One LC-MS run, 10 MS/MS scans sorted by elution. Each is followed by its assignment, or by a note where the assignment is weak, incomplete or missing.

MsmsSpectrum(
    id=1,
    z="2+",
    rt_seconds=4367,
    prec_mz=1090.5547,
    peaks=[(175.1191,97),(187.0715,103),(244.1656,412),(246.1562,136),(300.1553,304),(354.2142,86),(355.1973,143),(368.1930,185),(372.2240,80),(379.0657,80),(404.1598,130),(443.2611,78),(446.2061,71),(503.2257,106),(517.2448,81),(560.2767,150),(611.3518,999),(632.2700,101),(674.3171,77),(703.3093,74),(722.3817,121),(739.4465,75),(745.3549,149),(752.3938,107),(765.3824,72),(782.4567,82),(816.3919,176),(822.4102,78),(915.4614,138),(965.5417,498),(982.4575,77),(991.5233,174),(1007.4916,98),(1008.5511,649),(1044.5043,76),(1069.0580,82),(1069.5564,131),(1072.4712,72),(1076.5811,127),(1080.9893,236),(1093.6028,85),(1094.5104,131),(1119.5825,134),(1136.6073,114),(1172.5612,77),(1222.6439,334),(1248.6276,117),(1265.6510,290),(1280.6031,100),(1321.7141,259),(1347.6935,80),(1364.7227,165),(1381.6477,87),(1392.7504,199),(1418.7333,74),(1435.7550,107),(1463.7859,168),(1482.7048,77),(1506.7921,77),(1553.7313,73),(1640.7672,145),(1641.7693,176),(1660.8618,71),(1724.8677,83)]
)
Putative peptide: GEILGGM[Oxidation]AAVEQPEK[Carbamyl]PAAQPK, high, 90%
Elemental formula: C93H154N26O32S
Fragment annotation:
* 187.0715 = b2
* 244.1656 = y2
* 300.1553 = b3
* 354.2142 = y3-H2O
* 355.1973 = y3-NH3
* 368.1930 = int. PAAQ
* 372.2240 = y3
* 443.2611 = y4
* 611.3518 = y6
* 674.3171 = b7
* 745.3549 = b8
* 752.3938 = b9-CH4SO
* 782.4567 = y7
* 816.3919 = b9
* 915.4614 = b10
* 991.5233 = y9-NH3
* 1008.5511 = y9
* 1044.5043 = b11
* 1119.5825 = y10-NH3
* 1136.6073 = y10
* 1172.5612 = b12
* 1248.6276 = y11-NH3
* 1265.6510 = y11
* 1347.6935 = y12-NH3
* 1364.7227 = y12
* 1418.7333 = y13-NH3
* 1435.7550 = y13
* 1506.7921 = y14

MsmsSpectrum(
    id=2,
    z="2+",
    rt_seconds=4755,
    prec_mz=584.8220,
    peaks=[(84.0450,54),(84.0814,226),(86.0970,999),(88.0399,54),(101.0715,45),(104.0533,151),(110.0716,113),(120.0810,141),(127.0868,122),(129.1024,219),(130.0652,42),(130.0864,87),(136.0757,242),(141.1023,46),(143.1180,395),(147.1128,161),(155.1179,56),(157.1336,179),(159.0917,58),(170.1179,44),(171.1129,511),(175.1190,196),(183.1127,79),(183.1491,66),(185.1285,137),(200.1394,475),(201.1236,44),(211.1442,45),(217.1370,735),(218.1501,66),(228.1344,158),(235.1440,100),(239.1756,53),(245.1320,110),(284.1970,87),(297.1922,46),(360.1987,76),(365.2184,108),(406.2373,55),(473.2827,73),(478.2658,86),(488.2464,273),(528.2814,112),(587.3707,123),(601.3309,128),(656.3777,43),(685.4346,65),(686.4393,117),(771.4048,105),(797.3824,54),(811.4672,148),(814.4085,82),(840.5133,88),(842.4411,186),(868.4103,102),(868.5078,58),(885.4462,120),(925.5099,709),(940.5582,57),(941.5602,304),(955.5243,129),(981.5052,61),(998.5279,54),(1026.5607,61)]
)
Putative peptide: VALADK[Carbamyl]YFAK, moderate, 75% or something else, very low, 25%
Fragment annotation:
* 84.0814 = immonium K-NH3
* 86.0970 = immonium L/I
* 88.0399 = immonium D
* 120.0810 = immonium F
* 129.1024 = y1-H2O
* 130.0864 = y1-NH3
* 136.0757 = immonium Y
* 143.1180 = a2
* 147.1128 = y1
* 171.1129 = b2
* 200.1394 = y2-H2O
* 201.1236 = y2-NH3
* 218.1501 = y2
* 284.1970 = b3
* 365.2184 = y3
* 528.2814 = y4
* 797.3824 = y6-NH3
* 814.4085 = y6
* 885.4462 = y7
* 981.5052 = y8-NH3
* 998.5279 = y8

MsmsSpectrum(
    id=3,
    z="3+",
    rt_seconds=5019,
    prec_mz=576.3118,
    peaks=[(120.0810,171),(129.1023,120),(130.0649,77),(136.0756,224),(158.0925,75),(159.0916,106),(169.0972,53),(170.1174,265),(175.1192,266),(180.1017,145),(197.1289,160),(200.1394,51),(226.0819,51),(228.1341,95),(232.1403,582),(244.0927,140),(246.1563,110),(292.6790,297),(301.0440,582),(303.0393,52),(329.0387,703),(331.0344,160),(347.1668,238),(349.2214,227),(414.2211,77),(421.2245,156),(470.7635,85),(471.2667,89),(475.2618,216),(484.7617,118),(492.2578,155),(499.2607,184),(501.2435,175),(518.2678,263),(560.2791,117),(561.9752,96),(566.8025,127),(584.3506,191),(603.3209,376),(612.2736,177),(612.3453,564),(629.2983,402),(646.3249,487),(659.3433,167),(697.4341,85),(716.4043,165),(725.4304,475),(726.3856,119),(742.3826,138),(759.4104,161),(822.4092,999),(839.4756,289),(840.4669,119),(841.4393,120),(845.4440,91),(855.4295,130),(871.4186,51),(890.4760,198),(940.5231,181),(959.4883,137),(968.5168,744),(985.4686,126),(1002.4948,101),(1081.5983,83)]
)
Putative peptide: IDRNILNELQK[Carbamyl]DGR, high, 90%
Elemental formula: C71H123N25O25
Fragment annotation:
* 158.0925 = y1-NH3
* 175.1192 = y1
* 200.1394 = int. NI-CO
* 226.0819 = int. NE-H2O
* 228.1341 = int. NI
* 232.1403 = y2
* 244.0927 = int. NE
* 347.1668 = y3
* 471.2667 = a4
* 484.7617 = b8++
* 499.2607 = b4
* 501.2435 = y4-NH3
* 518.2678 = y4
* 584.3506 = a5
* 612.3453 = b5
* 629.2983 = y5-NH3
* 646.3249 = y5
* 697.4341 = a6
* 725.4304 = b6
* 742.3826 = y6-NH3
* 759.4104 = y6
* 839.4756 = b7
* 871.4186 = y7-NH3
* 940.5231 = a8
* 968.5168 = b8
* 985.4686 = y8-NH3
* 1002.4948 = y8
* 1081.5983 = b9

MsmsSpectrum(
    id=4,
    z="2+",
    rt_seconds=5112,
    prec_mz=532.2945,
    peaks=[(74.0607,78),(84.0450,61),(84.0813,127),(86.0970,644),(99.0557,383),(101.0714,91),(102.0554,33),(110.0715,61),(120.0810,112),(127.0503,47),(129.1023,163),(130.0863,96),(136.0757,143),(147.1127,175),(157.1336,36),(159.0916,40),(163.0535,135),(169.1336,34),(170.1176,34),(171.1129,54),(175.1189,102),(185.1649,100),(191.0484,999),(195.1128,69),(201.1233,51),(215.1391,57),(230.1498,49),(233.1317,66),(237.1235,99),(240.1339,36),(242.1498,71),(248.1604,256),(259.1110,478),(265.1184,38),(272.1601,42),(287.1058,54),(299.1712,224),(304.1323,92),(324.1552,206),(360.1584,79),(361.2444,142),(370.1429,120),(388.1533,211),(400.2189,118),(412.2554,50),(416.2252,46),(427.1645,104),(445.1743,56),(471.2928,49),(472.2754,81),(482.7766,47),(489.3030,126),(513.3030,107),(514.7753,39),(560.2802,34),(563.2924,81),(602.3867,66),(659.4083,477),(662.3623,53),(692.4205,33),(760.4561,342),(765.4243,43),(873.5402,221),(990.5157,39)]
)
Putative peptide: [Carbamyl]-M[Oxidation]ITGIQITK, high, 90%
Elemental formula: C45H82N12O15S
Fragment annotation:
* 74.0607 = immonium T
* 84.0450 = immonium Q-NH3
* 84.0813 = immonium K-NH3
* 86.0970 = immonium L/I
* 101.0714 = immonium Q
* 129.1023 = y1-H2O
* 130.0863 = y1-NH3
* 147.1127 = y1
* 163.0535 = a1
* 171.1129 = int. GI
* 191.0484 = b1
* 215.1391 = int. IT
* 230.1498 = y2-H2O
* 240.1339 = b2-CH4SO
* 242.1498 = int. IQ
* 248.1604 = y2
* 272.1601 = int. ITG
* 299.1712 = int. GIQ
* 304.1323 = b2
* 361.2444 = y3
* 400.2189 = int. TGIQ
* 412.2554 = int. GIQI
* 471.2928 = y4-H2O
* 472.2754 = y4-NH3
* 489.3030 = y4
* 602.3867 = y5
* 659.4083 = y6
* 760.4561 = y7
* 873.5402 = y8

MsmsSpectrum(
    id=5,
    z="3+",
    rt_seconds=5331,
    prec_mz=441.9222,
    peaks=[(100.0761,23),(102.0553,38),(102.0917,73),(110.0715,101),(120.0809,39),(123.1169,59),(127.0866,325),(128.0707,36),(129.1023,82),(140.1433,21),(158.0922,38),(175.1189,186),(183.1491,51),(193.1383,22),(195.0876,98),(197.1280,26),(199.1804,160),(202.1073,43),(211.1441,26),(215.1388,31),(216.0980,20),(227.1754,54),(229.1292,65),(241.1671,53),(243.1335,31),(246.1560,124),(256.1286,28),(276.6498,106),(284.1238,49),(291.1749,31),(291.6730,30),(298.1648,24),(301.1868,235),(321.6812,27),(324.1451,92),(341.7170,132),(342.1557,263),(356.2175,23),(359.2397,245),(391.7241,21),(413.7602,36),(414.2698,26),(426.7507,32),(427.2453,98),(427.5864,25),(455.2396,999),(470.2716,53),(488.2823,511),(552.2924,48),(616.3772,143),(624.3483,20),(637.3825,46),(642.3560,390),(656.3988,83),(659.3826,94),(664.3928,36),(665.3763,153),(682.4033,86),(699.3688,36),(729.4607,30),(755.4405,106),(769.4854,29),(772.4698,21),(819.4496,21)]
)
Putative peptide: HGFLPLK[Carbamyl]EIAR, high, 90%
Elemental formula: C61H98N18O15
Fragment annotation:
* 102.0553 = immonium E
* 110.0715 = immonium H
* 120.0809 = immonium F
* 158.0922 = y1-NH3
* 175.1189 = y1
* 183.1491 = int. LP-CO
* 195.0876 = b2
* 211.1441 = int. LP
* 215.1388 = int. EI-CO
* 229.1292 = y2-NH3
* 243.1335 = int. EI
* 246.1560 = y2
* 276.6498 = b5++
* 321.6812 = y5-NH3++
* 324.1451 = b3-H2O
* 342.1557 = b3
* 359.2397 = y3
* 426.7507 = y7-NH3++
* 427.2453 = a4
* 455.2396 = b4
* 470.2716 = y4-H2O
* 488.2823 = y4
* 552.2924 = b5
* 637.3825 = a6
* 642.3560 = y5-NH3
* 659.3826 = y5
* 665.3763 = b6
* 755.4405 = y6-NH3
* 772.4698 = y6
* 819.4496 = b7-NH3

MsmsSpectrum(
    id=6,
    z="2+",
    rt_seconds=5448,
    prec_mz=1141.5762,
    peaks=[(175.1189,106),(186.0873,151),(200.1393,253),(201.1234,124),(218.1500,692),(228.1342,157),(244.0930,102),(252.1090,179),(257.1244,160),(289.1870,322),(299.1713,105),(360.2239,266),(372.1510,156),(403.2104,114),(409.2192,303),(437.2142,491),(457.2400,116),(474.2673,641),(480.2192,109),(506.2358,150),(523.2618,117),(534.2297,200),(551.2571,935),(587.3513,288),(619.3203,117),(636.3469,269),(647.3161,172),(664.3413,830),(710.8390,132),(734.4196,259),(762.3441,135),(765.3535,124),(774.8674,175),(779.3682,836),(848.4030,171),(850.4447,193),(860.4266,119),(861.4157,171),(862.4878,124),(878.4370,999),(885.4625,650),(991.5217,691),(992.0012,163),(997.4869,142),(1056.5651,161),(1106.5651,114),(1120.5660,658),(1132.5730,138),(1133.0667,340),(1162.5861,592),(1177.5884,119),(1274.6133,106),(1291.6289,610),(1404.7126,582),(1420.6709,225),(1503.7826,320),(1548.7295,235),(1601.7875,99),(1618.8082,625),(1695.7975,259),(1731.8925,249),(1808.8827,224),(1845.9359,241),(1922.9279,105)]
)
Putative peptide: AGDQIQSGVDAAIK[Carbamyl]PGNTLPMR, low, 40% or DTEELHPRAIELM[Oxidation]EEVAKR, very low, 20% or something else, low, 40%
Fragment annotation for the leading candidate:
* 175.1189 = y1
* 244.0930 = b3
* 372.1510 = b4
* 403.2104 = y3
* 885.4625 = y8
* 1056.5651 = y9
* 1132.5730 = precursor-H2O++
* 1133.0667 = precursor-NH3++

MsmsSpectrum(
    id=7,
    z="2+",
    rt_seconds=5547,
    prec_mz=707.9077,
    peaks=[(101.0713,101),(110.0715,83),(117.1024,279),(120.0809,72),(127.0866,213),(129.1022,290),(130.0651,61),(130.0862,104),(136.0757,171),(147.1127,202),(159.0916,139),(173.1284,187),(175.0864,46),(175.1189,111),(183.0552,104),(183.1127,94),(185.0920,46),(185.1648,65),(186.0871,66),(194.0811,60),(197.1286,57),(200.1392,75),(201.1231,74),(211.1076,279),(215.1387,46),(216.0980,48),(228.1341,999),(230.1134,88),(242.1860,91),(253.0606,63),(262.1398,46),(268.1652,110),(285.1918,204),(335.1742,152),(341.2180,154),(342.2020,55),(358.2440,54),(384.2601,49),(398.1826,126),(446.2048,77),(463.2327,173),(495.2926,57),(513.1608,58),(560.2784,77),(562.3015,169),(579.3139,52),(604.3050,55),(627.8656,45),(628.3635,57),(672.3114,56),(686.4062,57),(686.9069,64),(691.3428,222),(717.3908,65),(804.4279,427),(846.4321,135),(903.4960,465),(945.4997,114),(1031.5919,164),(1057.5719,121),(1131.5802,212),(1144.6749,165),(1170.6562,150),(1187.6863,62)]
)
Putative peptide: VQLK[Carbamyl]VLEVQGMK, high, 90%
Elemental formula: C62H111N17O18S
Fragment annotation:
* 101.0713 = immonium Q
* 129.1022 = y1-H2O
* 130.0862 = y1-NH3
* 147.1127 = y1
* 186.0871 = int. QG
* 200.1392 = a2
* 211.1076 = b2-NH3
* 228.1341 = b2
* 285.1918 = int. LK[Carbamyl]
* 335.1742 = y3
* 341.2180 = b3
* 342.2020 = int. VLE
* 384.2601 = int. LK[Carbamyl]V
* 446.2048 = y4-NH3
* 463.2327 = y4
* 495.2926 = b4-NH3
* 562.3015 = y5
* 691.3428 = y6
* 804.4279 = y7
* 903.4960 = y8
* 1057.5719 = y9-NH3
* 1170.6562 = y10-NH3
* 1187.6863 = y10

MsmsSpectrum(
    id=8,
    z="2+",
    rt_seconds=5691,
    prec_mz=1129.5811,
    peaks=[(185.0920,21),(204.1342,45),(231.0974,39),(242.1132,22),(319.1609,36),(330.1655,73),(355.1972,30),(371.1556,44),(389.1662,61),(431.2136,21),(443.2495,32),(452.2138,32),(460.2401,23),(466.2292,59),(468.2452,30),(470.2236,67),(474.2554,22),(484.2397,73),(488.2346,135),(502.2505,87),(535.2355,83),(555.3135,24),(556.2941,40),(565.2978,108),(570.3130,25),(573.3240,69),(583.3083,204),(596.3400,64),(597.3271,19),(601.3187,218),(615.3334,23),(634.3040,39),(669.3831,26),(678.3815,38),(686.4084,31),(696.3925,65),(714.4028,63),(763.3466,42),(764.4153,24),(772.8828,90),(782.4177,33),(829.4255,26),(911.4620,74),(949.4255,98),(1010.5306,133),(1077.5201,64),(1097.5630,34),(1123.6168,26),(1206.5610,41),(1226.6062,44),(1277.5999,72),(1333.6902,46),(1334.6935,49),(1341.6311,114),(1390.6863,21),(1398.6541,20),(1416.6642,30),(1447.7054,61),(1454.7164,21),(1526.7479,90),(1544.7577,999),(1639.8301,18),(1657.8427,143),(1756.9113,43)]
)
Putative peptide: no reliable match

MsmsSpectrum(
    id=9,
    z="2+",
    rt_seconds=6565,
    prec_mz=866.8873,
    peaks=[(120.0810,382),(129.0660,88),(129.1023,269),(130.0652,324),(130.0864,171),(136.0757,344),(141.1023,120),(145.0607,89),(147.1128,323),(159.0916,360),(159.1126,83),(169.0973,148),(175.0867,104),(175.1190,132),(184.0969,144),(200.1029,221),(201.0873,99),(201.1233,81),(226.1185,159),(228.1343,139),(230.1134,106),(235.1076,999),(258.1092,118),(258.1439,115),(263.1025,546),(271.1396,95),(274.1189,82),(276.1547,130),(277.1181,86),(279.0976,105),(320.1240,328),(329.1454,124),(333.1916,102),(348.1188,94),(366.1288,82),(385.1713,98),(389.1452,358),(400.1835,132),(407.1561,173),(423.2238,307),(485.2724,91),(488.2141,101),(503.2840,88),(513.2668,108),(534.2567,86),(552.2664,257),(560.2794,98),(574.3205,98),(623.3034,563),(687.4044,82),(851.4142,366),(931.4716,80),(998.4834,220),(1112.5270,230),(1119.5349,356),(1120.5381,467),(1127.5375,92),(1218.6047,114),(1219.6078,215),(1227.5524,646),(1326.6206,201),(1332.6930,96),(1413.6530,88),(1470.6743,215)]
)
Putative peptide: DFGSVDNFK[Succinyl]AEFEK, high, 90%
Elemental formula: C78H109N17O28
Fragment annotation:
* 120.0810 = immonium F
* 129.1023 = y1-H2O
* 130.0864 = y1-NH3
* 145.0607 = int. GS
* 147.1128 = y1
* 201.0873 = int. AE
* 235.1076 = a2
* 258.1439 = y2-H2O
* 263.1025 = b2
* 276.1547 = y2
* 277.1181 = int. EF
* 320.1240 = b3
* 329.1454 = int. VDN
* 389.1452 = b4-H2O
* 407.1561 = b4
* 423.2238 = y3
* 488.2141 = b5-H2O
* 534.2567 = y4-H2O
* 552.2664 = y4
* 623.3034 = y5
* 851.4142 = y6
* 998.4834 = y7
* 1112.5270 = y8
* 1227.5524 = y9
* 1326.6206 = y10
* 1413.6530 = y11
* 1470.6743 = y12

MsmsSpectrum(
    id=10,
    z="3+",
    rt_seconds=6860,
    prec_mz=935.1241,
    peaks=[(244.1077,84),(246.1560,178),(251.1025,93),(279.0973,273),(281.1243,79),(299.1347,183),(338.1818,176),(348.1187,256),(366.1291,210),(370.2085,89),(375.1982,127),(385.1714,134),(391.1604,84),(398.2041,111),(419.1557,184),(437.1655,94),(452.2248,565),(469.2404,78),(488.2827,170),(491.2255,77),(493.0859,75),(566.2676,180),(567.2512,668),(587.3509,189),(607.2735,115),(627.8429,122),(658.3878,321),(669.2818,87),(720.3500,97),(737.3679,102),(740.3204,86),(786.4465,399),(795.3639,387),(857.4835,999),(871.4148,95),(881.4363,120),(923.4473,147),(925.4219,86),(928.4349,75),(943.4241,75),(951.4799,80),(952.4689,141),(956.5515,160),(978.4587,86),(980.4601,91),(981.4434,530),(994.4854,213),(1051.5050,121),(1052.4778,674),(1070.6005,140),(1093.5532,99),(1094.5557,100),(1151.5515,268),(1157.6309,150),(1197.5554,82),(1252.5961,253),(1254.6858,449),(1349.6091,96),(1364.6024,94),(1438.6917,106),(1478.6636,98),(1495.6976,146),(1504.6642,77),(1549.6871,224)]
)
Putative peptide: unknown

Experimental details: Proteolysis was carried out with trypsin. Spectra were recorded on Q Exactive HF using HCD fragmentation.